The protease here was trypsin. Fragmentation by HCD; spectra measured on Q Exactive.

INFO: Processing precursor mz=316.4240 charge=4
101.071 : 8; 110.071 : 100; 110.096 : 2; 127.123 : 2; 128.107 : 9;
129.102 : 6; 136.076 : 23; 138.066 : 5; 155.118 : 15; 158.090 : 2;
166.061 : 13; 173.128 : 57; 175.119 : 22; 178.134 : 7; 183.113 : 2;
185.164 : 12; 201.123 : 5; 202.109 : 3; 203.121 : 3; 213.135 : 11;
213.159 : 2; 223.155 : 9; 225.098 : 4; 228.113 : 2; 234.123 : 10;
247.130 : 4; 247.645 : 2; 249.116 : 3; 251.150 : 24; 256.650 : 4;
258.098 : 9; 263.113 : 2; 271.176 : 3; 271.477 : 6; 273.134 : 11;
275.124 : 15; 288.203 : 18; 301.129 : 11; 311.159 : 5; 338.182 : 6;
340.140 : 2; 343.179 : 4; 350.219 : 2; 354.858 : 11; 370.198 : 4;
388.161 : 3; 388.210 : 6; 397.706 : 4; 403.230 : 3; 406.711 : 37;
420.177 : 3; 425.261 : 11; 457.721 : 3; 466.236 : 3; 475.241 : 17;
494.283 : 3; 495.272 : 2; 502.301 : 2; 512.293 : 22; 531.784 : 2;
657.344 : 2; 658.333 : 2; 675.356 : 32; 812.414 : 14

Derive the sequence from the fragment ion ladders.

Precursor (4+) at m/z 316.4240: neutral mass 1261.667 Da.

y ladder (C-terminus first), start = water + proton (19.018):
y1 175.119: +156.101 = R
y2 288.203: +113.084 = L/I
y3 425.261: +137.058 = H
y4 512.293: +87.032 = S
y5 675.356: +163.063 = Y
y6 812.414: +137.058 = H
Delta (MH+ - last y): 450.26 = residues left unassigned

Result: [450.26 Da]HYSHLR, incomplete where a mass is shown. Each L may be isoleucine.

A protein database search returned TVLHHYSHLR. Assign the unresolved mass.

- TVLH: calculated 450.259, observed 450.26
Calculated mass 1261.668 Da; observed 1261.667 Da.

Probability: 99%
Explained peaks: {"175.119": "y1 +R", "288.203": "y2 +L", "425.261": "y3 +H", "213.135": "y3 2+", "512.293": "y4 +S", "256.650": "y4 2+", "675.356": "y5 +Y", "338.182": "y5 2+", "812.414": "y6 +H", "406.711": "y6 2+", "271.477": "y6 3+", "475.241": "y7 2+ +H", "531.784": "y8 2+ +L", "354.858": "y8 3+", "201.123": "b2 +TV", "158.090": "y1-NH3", "271.176": "y2-NH3", "494.283": "y4-H2O", "495.272": "y4-NH3", "247.645": "y4-H2O 2+", "657.344": "y5-H2O", "658.333": "y5-NH3", "397.706": "y6-H2O 2+", "466.236": "y7-H2O 2+", "183.113": "b2-H2O", "173.128": "a2", "185.164": "VL-CO internal", "213.159": "VL internal", "223.155": "LH-CO internal", "225.098": "SH internal", "247.130": "HH-CO internal", "251.150": "LH internal", "273.134": "HY-CO internal", "275.124": "HH internal", "301.129": "HY internal", "350.219": "VLH internal", "388.161": "HYS internal", "388.210": "LHH internal", "110.071": "imm. H", "136.076": "imm. Y"}